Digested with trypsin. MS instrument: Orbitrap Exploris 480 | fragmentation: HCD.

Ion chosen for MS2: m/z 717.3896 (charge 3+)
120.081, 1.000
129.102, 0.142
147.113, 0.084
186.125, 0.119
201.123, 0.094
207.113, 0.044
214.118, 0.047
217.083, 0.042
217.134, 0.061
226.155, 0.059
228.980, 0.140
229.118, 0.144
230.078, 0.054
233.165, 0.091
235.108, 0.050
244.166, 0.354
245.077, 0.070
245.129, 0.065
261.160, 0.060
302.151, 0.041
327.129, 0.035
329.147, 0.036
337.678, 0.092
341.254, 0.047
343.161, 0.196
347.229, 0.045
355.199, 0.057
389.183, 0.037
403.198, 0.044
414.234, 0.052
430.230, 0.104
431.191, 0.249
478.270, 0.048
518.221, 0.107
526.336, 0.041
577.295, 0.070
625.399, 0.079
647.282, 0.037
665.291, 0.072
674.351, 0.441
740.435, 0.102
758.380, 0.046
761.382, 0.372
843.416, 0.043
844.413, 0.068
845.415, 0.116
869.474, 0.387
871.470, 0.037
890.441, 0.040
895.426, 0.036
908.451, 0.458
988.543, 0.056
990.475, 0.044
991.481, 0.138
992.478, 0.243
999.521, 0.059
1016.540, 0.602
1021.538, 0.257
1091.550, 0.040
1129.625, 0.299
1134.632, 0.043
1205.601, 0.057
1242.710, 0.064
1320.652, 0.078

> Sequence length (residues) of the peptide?
19 residues long.

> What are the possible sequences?
1. KLVNAVDEFILFSPFGEPK | 99%

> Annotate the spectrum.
[(147.113, "y1+"), (244.166, "y2+"), (430.230, "y4+"), (577.295, "y5+"), (674.351, "y6+"), (337.678, "y6++"), (761.382, "y7+"), (908.451, "y8+"), (1021.538, "y9+"), (341.254, "b3+"), (526.336, "b5+"), (625.399, "b6+"), (740.435, "b7+"), (869.474, "b8+"), (1016.540, "b9+"), (1129.625, "b10+"), (1242.710, "b11+"), (129.102, "y1-H2O+"), (226.155, "y2-H2O+"), (355.199, "y3-H2O+"), (890.441, "y8-H2O+"), (999.521, "b9-NH3+"), (988.543, "a9+"), (186.125, "internal VN-CO"), (207.113, "internal FS-CO"), (214.118, "internal VN"), (217.083, "internal DE-CO"), (217.134, "internal PF-CO"), (233.165, "internal FI-CO"), (235.108, "internal FS"), (245.077, "internal DE"), (245.129, "internal PF"), (261.160, "internal FI"), (302.151, "internal PFG"), (389.183, "internal SPFG"), (431.191, "internal PFGE"), (120.081, "F immonium")]

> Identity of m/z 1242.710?
At m/z 1242.710 the ion is b11+, which denotes the first 11 residues (KLVNAVDEFIL), charge 1+.

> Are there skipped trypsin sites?
It contains 1, located after K1.